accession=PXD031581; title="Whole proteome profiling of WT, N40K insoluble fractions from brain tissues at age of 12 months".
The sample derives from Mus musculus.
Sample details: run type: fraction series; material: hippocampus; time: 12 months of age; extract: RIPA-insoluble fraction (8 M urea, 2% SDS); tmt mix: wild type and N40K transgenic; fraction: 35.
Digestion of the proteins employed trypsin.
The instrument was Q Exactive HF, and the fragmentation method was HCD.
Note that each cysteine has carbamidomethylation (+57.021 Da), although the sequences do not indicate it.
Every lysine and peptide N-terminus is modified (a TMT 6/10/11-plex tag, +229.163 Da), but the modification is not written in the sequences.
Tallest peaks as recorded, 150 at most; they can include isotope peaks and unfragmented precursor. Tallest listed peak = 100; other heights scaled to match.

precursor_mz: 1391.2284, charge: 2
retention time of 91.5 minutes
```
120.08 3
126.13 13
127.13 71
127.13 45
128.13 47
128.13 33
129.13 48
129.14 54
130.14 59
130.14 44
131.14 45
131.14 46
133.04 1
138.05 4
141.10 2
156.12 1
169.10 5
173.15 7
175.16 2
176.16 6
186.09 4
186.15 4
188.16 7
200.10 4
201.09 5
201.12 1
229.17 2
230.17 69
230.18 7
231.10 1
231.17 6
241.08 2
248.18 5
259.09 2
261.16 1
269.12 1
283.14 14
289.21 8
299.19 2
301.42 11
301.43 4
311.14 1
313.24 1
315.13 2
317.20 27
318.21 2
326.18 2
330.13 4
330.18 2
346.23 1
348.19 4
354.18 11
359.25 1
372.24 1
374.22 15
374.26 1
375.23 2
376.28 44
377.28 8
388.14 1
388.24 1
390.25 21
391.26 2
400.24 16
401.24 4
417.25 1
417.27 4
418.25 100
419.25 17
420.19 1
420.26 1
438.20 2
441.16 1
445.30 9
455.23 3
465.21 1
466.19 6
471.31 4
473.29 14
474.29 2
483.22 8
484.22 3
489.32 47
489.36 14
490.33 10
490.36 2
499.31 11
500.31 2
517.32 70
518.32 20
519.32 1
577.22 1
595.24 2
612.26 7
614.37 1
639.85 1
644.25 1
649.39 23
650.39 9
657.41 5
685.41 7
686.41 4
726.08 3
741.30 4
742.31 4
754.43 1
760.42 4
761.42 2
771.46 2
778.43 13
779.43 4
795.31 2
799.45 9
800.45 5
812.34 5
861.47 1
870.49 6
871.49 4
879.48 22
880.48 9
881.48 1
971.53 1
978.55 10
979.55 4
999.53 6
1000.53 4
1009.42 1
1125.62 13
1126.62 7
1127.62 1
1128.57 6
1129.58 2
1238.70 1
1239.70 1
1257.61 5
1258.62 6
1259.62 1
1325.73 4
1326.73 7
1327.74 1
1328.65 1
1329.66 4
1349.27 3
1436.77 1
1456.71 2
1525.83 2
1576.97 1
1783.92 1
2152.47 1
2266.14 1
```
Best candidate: STVPANAEEEAQSLFVTECIK
Confidence in the match: near certain
Competing matches: -
Molecular formula: C115[13C]8H199N27[15N]2O41S
Mass error: +4.1 ppm
Share of listed intensity explained: 88%
Bonds covered: 20 of 20
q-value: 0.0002
Species: Mus musculus
Precursor neutral mass: 2780.442 Da
Residues the ladder does not order: none
Peak labels: 376.28 y1 +K; 489.36 y2 +I; 649.39 y3 +C; 778.43 y4 +E; 879.48 y5 +T; 978.55 y6 +V; 1125.62 y7 +F; 1238.70 y8 +L; 1325.73 y9 +S; 317.20 b1 +S; 418.25 b2 +T; 517.32 b3 +V; 614.37 b4 +P; 685.41 b5 +A; 799.45 b6 +N; 870.49 b7 +A; 999.53 b8 +E; 1128.57 b9 +E; 1257.61 b10 +E; 1328.65 b11 +A; 1456.71 b12 +Q; 359.25 y1-NH3; 760.42 y4-H2O; 861.47 y5-H2O; 1436.77 y10-NH3; 400.24 b2-H2O; 499.31 b3-H2O; 289.21 a1; 390.25 a2; 489.32 a3; 657.41 a5; 771.46 a6; 971.53 a8; 141.10 internal-PA-CO; 169.10 internal-PA; 186.09 internal-AN; 200.10 internal-AQ; 201.09 internal-AE; 201.12 internal-TV; 231.10 internal-TE; 241.08 internal-EE-H2O; 259.09 internal-EE; 261.16 internal-LF; 283.14 internal-PAN; 315.13 internal-NAE; 330.13 internal-AEE; 330.18 internal-SLF-H2O; 348.19 internal-SLF; 354.18 internal-PANA; 388.14 internal-EEE; 483.22 internal-PANAE; 612.26 internal-PANAEE; 120.08 imm F; 133.04 imm C(cam); 230.17 intact tag; 126.13 reporter ion; 127.13 reporter ion; 127.13 reporter ion; 128.13 reporter ion; 128.13 reporter ion; 129.13 reporter ion; 129.14 reporter ion; 130.14 reporter ion; 130.14 reporter ion; 131.14 reporter ion; 131.14 reporter ion; 231.17 intact tag iso1; 318.21 b1 iso1; 377.28 y1 iso1; 391.26 a2 iso1; 401.24 b2-H2O iso1; 419.25 b2 iso1; 420.26 b2 iso2; 484.22 internal-PANAE iso1; 490.33 a3 iso1; 490.36 y2 iso1; 500.31 b3-H2O iso1; 518.32 b3 iso1; 519.32 b3 iso2; 650.39 y3 iso1; 686.41 b5 iso1; 761.42 y4-H2O iso1; 779.43 y4 iso1; 800.45 b6 iso1; 871.49 b7 iso1; 880.48 y5 iso1; 881.48 y5 iso2; 979.55 y6 iso1; 1000.53 b8 iso1; 1126.62 y7 iso1; 1127.62 y7 iso2; 1129.58 b9 iso1; 1239.70 y8 iso1; 1258.62 b10 iso1; 1259.62 b10 iso2